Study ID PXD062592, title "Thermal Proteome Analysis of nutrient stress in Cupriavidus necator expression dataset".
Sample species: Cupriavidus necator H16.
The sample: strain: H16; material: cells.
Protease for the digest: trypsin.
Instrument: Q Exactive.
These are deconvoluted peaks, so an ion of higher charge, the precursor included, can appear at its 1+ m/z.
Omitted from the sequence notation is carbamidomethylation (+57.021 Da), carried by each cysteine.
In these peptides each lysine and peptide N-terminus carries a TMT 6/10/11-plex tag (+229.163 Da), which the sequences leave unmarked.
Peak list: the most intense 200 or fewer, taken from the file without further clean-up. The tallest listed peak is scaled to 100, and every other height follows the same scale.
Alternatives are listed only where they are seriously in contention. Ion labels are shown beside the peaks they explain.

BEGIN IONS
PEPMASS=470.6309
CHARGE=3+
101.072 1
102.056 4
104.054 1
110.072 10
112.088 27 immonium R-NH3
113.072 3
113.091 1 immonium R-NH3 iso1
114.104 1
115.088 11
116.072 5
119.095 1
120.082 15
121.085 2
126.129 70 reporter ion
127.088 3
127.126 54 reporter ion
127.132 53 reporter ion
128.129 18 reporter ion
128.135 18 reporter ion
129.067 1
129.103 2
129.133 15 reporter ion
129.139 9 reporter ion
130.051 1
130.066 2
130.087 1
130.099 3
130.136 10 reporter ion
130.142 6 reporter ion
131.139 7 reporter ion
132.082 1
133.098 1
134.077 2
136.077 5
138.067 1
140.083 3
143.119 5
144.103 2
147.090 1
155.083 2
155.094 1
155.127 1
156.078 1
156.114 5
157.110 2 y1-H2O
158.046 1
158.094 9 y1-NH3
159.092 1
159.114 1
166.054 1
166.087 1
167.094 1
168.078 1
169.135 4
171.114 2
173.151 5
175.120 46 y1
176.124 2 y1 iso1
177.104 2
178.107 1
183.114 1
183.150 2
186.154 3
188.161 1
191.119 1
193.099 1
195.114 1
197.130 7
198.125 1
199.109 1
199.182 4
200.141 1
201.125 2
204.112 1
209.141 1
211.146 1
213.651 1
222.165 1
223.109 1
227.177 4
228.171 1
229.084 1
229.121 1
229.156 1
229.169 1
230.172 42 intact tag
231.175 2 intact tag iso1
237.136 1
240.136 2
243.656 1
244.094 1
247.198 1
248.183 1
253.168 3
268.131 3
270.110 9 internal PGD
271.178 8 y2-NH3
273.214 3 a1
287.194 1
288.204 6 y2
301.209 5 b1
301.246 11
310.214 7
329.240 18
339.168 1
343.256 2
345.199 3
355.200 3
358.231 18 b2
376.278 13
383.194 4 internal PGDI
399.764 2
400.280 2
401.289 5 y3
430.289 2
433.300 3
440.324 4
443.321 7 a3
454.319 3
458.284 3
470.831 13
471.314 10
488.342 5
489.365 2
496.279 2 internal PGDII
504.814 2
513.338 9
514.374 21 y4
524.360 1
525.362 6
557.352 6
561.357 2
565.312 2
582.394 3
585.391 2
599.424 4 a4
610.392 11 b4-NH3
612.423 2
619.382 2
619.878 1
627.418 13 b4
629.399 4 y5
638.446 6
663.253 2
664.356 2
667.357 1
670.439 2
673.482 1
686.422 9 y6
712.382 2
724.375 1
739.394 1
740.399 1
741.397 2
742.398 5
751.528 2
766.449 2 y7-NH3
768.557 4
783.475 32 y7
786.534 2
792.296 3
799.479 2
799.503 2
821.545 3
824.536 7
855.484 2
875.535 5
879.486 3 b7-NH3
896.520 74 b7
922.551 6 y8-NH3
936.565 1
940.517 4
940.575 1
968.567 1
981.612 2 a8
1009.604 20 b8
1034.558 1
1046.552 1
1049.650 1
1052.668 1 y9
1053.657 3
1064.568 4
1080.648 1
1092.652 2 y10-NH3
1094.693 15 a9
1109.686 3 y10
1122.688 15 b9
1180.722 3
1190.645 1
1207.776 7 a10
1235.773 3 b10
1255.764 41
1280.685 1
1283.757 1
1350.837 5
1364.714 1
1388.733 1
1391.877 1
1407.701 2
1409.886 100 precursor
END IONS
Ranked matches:
1. AGIRPGDIILR (99%)
Elemental formula: C60[13C]4H113N18[15N]O16
Monoisotopic mass: 1408.8717 Da
Intensity explained: 64%
Backbone bonds with an ion: 9 of 10
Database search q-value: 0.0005
Source protein: Probable periplasmic serine endoprotease DegP-like (H16_A2560, Q0K8M8)
Position in protein: 436-446
Protein's organism: Cupriavidus necator
Precursor neutral mass: 1408.871 Da
Order not shown by the fragments: I3-R4